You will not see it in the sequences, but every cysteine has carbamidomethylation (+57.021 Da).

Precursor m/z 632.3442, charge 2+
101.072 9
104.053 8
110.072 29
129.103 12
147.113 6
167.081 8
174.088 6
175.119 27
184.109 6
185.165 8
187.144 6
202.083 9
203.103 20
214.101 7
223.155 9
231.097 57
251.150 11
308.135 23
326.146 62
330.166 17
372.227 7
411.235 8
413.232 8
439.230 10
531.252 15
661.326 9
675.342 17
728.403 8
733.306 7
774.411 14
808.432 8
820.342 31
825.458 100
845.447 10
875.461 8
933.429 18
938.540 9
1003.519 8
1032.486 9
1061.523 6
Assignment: TSHLPPAAQSVR
Chance of being right: 0.90
Mods: none
Molecular formula: C54H90N18O17
Precursor mass error: +0.6 ppm
Explained intensity: 49%
Taxon: Echinococcus multilocularis
Neutral mass: 1262.674 Da
Order not fixed by the main ion series: T1-H3, P6-V11
Matched peaks: 101.072 immonium Q, 110.072 immonium H, 175.119 y1, 223.155 HL-CO internal, 251.150 HL internal, 308.135 b3-H2O, 326.146 b3, 411.235 a4, 413.232 y8++, 439.230 b4, 728.403 y7, 808.432 y8-NH3, 825.458 y8, 938.540 y9

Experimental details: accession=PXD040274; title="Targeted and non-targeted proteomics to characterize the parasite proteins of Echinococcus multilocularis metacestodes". Material from Echinococcus multilocularis was analysed. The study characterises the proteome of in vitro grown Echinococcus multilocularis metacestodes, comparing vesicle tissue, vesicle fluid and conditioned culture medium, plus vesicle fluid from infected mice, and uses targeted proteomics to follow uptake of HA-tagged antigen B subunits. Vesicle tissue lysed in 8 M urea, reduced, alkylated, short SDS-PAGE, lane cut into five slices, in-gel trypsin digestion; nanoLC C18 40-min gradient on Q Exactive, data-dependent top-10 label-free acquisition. Sample details: material: metacestode vesicle tissue; method: nanoLC C18, Q Exactive, data-dependent label-free. Protease: trypsin. Fragmentation was carried out by HCD.